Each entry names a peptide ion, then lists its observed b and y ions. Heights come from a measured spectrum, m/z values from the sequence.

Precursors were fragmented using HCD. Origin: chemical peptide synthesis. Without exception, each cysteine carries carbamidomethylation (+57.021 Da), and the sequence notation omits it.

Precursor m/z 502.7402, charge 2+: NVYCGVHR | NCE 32
- 175.119   11 <y1>
- 214.119   19 <b2>
- 312.178   5 <y2>
- 314.653   5 <y5(2+)>
- 377.182   4 <b3>
- 396.185   11 <y6(2+)>
- 411.246   2 <y3>
- 445.719   3 <y7(2+)>
- 468.268   25 <y4>
- 628.298   42 <y5>
- 791.362   100 <y6>

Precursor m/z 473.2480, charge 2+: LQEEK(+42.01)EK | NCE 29
- 147.113   25 <y1>
- 242.150   38 <b2>
- 276.155   7 <y2>
- 371.193   3 <b3>
- 416.706   3 <y6(2+)>
- 446.261   16 <y3>
- 575.304   18 <y4>
- 704.346   100 <y5>
- 832.405   26 <y6>

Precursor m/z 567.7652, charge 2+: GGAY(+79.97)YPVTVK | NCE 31
- 115.050   8 <b2>
- 147.113   26 <y1>
- 186.087   24 <b3>
- 246.181   13 <y2>
- 347.229   48 <y3>
- 429.117   41 <b4>
- 446.297   7 <y4>
- 510.744   39 <y8(2+)>
- 539.254   15 <y9(2+)>
- 543.350   100 <y5>
- 592.180   14 <b5>
- 689.233   4 <b6>
- 706.413   75 <y6>
- 788.302   6 <b7>
- 889.349   2 <b8>
- 949.443   60 <y7>
- 1020.480   7 <y8>

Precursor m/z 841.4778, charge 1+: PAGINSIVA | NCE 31
- 169.097   28 <b2>
- 226.119   88 <b3>
- 339.203   100 <b4>
- 453.246   54 <b5>
- 540.278   74 <b6>
- 653.362   46 <b7>
- 752.430   31 <b8>

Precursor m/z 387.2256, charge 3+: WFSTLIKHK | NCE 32
- 147.113   32 <y1>
- 206.637   1 <y3(2+)>
- 263.179   2 <y4(2+)>
- 284.172   100 <y2>
- 319.721   8 <y5(2+)>
- 334.155   4 <b2>
- 370.245   9 <y6(2+)>
- 412.267   39 <y3>
- 413.761   14 <y7(2+)>
- 487.295   6 <y8(2+)>
- 525.351   47 <y4>
- 638.435   23 <y5>
- 739.482   19 <y6>
- 826.515   17 <y7>

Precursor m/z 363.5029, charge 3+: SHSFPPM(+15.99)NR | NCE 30
- 175.119   57 <y1>
- 225.098   100 <b2>
- 267.129   5 <y4(2+)>
- 289.162   38 <y2>
- 312.130   64 <b3>
- 315.655   9 <y5(2+)>
- 436.197   39 <y3>
- 459.199   64 <b4>
- 533.250   82 <y4>
- 556.251   18 <b5>

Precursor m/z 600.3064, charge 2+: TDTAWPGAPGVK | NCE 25
- 217.082   7 <b2>
- 313.187   1 <y7(2+)>
- 318.130   8 <b3>
- 389.167   14 <b4>
- 400.255   10 <y4>
- 406.227   5 <y8(2+)>
- 492.269   1 <y10(2+)>
- 528.314   4 <y6>
- 575.246   16 <b5>
- 625.367   100 <y7>
- 800.357   2 <b8>
- 811.446   24 <y8>
- 882.483   8 <y9>
- 983.531   6 <y10>

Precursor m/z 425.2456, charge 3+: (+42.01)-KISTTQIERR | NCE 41
- 166.114   11 <y2(2+)>
- 171.113   63 <b1>
- 175.119   100 <y1>
- 284.197   15 <b2>
- 287.177   5 <y4(2+)>
- 331.220   16 <y2>
- 351.206   5 <y5(2+)>
- 401.730   17 <y6(2+)>
- 452.254   21 <y7(2+)>
- 460.263   5 <y3>
- 495.770   81 <y8(2+)>
- 552.312   56 <y9(2+)>
- 573.347   4 <y4>
- 701.405   3 <y5>
- 802.453   4 <y6>
- 903.501   3 <y7>